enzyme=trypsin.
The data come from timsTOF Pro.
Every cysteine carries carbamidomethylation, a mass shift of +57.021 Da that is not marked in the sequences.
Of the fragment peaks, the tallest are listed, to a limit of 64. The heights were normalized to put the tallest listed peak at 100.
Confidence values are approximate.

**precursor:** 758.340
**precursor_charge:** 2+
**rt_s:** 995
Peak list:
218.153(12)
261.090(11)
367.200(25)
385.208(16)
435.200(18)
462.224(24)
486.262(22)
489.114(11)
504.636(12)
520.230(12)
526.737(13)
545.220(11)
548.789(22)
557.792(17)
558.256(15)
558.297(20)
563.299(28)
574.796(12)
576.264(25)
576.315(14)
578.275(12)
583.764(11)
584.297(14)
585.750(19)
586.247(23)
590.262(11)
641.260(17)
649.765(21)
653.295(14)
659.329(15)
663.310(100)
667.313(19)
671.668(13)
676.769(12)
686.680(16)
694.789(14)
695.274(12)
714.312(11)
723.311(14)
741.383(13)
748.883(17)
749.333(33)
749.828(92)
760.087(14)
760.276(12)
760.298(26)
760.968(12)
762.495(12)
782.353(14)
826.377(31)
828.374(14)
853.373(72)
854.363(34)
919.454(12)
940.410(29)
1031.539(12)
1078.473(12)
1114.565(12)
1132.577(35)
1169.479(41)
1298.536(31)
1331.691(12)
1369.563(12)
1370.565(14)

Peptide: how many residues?
Residues: 12.

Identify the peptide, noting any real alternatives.
YRDIDYNNDEAK (confidence 99%)

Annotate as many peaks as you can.
y2 (218.153), b3 (435.200), y4 (462.224), y5-H2O (558.256), y5 (576.264), b10-NH3++ (641.260), b10++ (649.765), b5 (663.310), b11-NH3++ (676.769), precursor-H2O++ (749.333), precursor-NH3++ (749.828), b6 (826.377), y7 (853.373), b7 (940.410), b9 (1169.479), b10 (1298.536), b11 (1369.563), b11 isotope (1370.565)

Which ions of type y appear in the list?
y2, y4, y5 and y7.

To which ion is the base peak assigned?
m/z 663.310 is identified as b5, representing the first 5 residues (YRDID), charge 1+.

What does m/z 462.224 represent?
You are looking at y4 at m/z 462.224, which corresponds to the last 4 residues (DEAK), charge 1+.